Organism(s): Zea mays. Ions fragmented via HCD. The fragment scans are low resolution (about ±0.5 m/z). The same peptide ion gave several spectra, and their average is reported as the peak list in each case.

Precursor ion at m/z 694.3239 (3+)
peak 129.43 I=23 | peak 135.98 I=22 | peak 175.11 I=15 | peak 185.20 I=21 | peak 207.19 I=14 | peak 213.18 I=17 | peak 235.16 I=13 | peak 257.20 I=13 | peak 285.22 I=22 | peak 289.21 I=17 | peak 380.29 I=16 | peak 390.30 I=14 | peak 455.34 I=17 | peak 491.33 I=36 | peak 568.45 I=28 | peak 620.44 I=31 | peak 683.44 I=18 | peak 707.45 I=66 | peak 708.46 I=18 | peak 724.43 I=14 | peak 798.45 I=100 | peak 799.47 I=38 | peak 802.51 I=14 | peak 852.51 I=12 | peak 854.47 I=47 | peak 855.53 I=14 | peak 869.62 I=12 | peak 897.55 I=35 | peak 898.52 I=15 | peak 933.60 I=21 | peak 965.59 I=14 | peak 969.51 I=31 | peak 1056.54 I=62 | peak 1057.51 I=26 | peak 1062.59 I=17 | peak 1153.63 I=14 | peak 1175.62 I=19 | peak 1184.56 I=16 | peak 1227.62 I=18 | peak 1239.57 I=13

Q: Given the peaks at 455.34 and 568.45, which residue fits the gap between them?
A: The gap amounts to 113.11; the matching residue is leucine or isoleucine (L/I) at residue mass 113.08.

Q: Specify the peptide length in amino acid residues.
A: 19 residues long.

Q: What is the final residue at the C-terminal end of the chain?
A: The residue is arginine (R).

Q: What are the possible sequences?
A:
1. HFLGIDDVQSDFSETTGGR, 0.99

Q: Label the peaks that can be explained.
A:
175.11	y1
289.21	y3
390.30	y4
491.33	y5
620.44	y6
707.45	y7
854.47	y8
969.51	y9
1056.54	y10
1184.56	y11
285.22	b2
455.34	b4
568.45	b5
683.44	b6
798.45	b7
897.55	b8
1227.62	b11
380.29	b3-H2O
257.20	a2
708.46	y7 M+1
799.47	b7 M+1
855.53	y8 M+1
898.52	b8 M+1
1057.51	y10 M+1

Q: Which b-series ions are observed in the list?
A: b2, b4, b5, b6, b7, b8 and b11.

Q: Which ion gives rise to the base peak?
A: That's b7 at m/z 798.45, in other words the first 7 residues (HFLGIDD), charge 1+.